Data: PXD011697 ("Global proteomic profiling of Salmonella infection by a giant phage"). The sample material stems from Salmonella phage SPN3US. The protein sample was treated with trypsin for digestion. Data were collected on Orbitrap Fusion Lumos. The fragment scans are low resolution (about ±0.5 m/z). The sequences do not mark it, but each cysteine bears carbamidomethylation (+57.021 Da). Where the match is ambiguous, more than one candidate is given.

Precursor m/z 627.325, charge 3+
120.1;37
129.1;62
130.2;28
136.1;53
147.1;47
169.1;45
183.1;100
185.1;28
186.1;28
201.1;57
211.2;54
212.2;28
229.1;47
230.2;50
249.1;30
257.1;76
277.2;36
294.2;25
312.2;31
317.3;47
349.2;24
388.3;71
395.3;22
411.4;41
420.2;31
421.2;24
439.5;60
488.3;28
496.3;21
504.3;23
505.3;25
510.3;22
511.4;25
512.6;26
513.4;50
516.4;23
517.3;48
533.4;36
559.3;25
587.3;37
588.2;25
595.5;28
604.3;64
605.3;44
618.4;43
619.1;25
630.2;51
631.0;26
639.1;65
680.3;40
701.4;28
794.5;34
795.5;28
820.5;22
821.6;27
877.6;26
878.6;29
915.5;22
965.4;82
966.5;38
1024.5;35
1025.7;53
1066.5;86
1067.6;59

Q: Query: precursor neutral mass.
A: Taking the proton mass 1.00728 off the m/z and then multiplying by 3 gives 1878.953 Da.

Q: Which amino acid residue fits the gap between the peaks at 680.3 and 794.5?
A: Here the gap is 114.2, a match for asparagine (N) with its residue mass of 114.0.

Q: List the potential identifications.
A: AGQYLAPITGNNYEAGLK (prob. 0.99)

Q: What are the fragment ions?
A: 147.1 [y1] | 317.3 [y3] | 388.3 [y4] | 517.3 [y5] | 680.3 [y6] | 794.5 [y7] | 965.4 [y9] | 1066.5 [y10] | 639.1 [y12²⁺] | 257.1 [b3] | 420.2 [b4] | 604.3 [b6] | 701.4 [b7] | 915.5 [b9] | 229.1 [a3] | 129.1 [b2 or y1-H2O] | 136.1 [immonium Y] | 966.5 [y9 13C] | 1067.6 [y10 13C]

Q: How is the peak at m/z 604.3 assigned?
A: The signal at m/z 604.3 is annotated b6: the first 6 residues (AGQYLA), charge 1+.

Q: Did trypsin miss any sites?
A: None were missed.